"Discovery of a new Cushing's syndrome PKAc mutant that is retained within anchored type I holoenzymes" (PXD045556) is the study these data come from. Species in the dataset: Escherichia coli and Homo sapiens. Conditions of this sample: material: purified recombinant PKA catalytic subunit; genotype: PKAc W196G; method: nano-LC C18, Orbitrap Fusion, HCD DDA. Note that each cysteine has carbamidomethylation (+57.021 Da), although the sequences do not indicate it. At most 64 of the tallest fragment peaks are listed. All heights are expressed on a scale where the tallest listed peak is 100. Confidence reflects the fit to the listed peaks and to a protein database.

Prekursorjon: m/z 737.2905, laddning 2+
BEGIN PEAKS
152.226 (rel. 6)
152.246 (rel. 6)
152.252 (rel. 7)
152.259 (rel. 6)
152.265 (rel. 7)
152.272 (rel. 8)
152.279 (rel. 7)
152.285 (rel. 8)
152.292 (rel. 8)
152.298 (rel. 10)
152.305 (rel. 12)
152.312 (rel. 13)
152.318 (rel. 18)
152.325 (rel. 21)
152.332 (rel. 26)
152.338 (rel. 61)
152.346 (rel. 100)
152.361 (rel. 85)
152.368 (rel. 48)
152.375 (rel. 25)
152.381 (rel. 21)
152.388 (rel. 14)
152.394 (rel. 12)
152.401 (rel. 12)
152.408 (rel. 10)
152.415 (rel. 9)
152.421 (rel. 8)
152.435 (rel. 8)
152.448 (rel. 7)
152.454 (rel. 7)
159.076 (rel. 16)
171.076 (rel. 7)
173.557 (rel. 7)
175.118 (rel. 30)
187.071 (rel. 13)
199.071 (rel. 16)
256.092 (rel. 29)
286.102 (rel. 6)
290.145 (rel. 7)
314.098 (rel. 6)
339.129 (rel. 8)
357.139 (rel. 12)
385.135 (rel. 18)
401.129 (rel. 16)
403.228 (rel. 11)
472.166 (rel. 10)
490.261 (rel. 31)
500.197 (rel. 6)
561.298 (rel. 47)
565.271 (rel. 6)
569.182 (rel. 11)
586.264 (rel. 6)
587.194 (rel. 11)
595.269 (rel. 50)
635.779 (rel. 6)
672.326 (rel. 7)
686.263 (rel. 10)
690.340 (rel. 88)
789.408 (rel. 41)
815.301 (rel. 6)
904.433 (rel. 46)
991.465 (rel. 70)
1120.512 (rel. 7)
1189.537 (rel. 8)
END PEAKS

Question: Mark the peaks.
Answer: y1+ at 175.118, y2+ at 290.145, y3+ at 403.228, y4+ at 490.261, y5+ at 561.298, y6+ at 690.340, y7+ at 789.408, y8+ at 904.433, y9+ at 991.465, y10+ at 1120.512, b2+ at 187.071, y6-H2O+ at 672.326, y11-H3PO4+ at 1189.537, y11-H3PO4++ at 595.269, b3-H3PO4+ at 256.092, b4-H3PO4+ at 385.135, b5-H3PO4+ at 472.166, b6-H3PO4+ at 587.194, b7-H3PO4+ at 686.263, b8-H3PO4+ at 815.301, a2+ at 159.076

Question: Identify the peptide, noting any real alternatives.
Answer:
1) DAS[+79.9663]ESDVEASLDR (confidence 99%)